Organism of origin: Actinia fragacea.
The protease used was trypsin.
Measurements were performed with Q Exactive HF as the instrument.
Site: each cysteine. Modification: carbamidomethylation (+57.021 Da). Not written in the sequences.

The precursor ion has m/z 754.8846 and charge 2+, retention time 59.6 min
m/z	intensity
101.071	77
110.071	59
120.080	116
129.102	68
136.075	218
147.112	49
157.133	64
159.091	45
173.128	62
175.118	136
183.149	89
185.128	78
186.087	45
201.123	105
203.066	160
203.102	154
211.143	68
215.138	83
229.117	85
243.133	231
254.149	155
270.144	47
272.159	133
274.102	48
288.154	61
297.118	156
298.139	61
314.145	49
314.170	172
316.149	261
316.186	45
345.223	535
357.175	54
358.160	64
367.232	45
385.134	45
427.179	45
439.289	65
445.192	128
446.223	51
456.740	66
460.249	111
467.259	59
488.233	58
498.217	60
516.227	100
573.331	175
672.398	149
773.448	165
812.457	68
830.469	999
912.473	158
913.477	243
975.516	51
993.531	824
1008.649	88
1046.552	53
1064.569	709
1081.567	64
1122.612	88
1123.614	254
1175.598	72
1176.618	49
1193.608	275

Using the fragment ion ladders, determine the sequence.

Taking the precursor at m/z 754.8846 with its charge of 2+, we get a neutral mass of 1507.755 Da.

y ladder, read from the C-terminal end, beginning with water plus a proton (19.018):
y1 175.118: +156.100 = R
y3 345.223: +170.105 = tentatively A + V, or G + L/I, order unknown
y4 460.249: +115.026 = D
y5 573.331: +113.082 = L/I
y6 672.398: +99.067 = V
y7 773.448: +101.050 = T
y8 830.469: +57.021 = G
y9 993.531: +163.062 = Y
y10 1064.569: +71.038 = A
y11 1193.608: +129.039 = E
From the final y ion to the whole peptide (MH+): 315.15 = an unread stretch

b ladder, read from the N-terminal end, beginning with a proton (1.007):
b2 203.066: +202.059 = tentatively A + M, or D + S, order unknown
b3 316.149: +113.083 = L/I
b4 445.192: +129.043 = E
b5 516.227: +71.035 = A

So far the sequence reads {202.059}LEAYGTVLD{170.105}R, with masses in place of the unread parts. Read L as L or I.

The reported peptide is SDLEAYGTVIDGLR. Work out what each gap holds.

202.059: SD, 202.059 by calculation
170.105: GL, 170.106 by calculation
The peptide's calculated mass is 1507.752 Da.

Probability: 99%
Peak identities: 175.118 -> y1; 345.223 -> y3; 460.249 -> y4; 573.331 -> y5; 672.398 -> y6; 773.448 -> y7; 830.469 -> y8; 993.531 -> y9; 1064.569 -> y10; 1193.608 -> y11; 203.066 -> b2; 316.149 -> b3; 445.192 -> b4; 516.227 -> b5; 812.457 -> y8-H2O; 975.516 -> y9-H2O; 1046.552 -> y10-H2O; 1175.598 -> y11-H2O; 298.139 -> b3-H2O; 427.179 -> b4-H2O; 498.217 -> b5-H2O; 288.154 -> a3; 488.233 -> a5; 173.128 -> int(TV-CO); 201.123 -> int(TV); 215.138 -> int(LE-CO); 229.117 -> int(DL); 243.133 -> int(LE); 314.170 -> int(LEA); 358.160 -> int(DLE); 136.075 -> immonium Y